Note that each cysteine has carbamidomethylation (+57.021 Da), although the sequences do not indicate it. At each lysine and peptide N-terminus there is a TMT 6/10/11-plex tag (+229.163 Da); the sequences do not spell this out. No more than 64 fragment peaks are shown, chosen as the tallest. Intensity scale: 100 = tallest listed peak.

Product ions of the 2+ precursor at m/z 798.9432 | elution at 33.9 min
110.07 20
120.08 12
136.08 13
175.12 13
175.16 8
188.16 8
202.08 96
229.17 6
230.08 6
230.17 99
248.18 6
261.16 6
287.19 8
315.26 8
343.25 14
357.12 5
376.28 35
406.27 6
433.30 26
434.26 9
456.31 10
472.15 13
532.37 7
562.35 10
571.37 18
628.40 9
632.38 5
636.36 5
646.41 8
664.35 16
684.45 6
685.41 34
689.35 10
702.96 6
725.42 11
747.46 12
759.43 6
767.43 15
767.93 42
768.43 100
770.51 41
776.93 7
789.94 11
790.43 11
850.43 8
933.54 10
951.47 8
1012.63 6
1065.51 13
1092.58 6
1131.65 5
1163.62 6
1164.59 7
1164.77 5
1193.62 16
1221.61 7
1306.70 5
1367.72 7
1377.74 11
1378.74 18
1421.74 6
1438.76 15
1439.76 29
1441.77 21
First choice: GFTEWTNVGK
Probability: 0.99
Not ruled out: n/a
PTMs: only the fixed ones | Formula: C68[13C]8H115N15[15N]2O20 | Cleavages seen: 8 of 9 | Source protein: Lipopolysaccharide biosynthesis protein (AOB46_07710, A0A0N0ZV11) | Neutral mass: 1595.872 Da | Order not shown by the fragments: T3-E4
Identified fragments: 376.28 y1, 433.30 y2, 532.37 y3, 646.41 y4, 747.46 y5, 933.54 y6, 1163.62 y8, 287.19 b1, 434.26 b2, 664.35 b4, 850.43 b5, 951.47 b6, 1065.51 b7, 1164.59 b8, 1221.61 b9, 628.40 y4-H2O, 406.27 a2, 636.36 a4, 1193.62 a9, 789.94 parent-H2O²⁺, 790.43 parent-NH3²⁺, 120.08 immonium F, 230.17 cleaved tag

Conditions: Sample from Chryseobacterium sp. P567. Experimental condition: strain: WX1; material: cells; time: 24 h; medium: doxycycline degradation medium. Digestion: trypsin. Peptides were fragmented with HCD and the spectra were recorded on Orbitrap Exploris 480.